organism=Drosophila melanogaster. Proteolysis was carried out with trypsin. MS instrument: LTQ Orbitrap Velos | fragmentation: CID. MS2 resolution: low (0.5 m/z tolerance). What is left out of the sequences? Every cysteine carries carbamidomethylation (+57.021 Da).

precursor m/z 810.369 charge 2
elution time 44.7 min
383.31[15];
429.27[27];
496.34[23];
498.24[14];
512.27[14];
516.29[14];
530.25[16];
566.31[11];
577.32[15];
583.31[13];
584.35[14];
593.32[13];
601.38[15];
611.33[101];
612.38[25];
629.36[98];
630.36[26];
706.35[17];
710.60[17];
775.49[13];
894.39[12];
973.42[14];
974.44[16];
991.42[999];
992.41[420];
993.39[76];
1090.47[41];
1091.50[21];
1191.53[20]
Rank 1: AELDTVPTSECNQR, almost certain
Chemical formula: C64H106N20O27S
Calculated mass: 1618.7257 Da
Intensity explained: 86%
Bond coverage: 5 of 13
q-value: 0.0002
From protein: Melanization protease 1 (MP1, A0A126GUP6)
Location: 305-318
Protein's organism: Drosophila melanogaster
Residues the ladder does not order: A1-D4, P7-S9, C11-R14
Labelled peaks: b4 (429.27) | y8++ (496.34) | b5-H2O (512.27) | y4 (577.32) | b6-H2O (611.33) | b6-H2O isotope (612.38) | b6 (629.36) | b6 isotope (630.36) | y5 (706.35) | y8 (991.42) | y8 isotope (992.41) | y9 (1090.47) | y9 isotope (1091.50)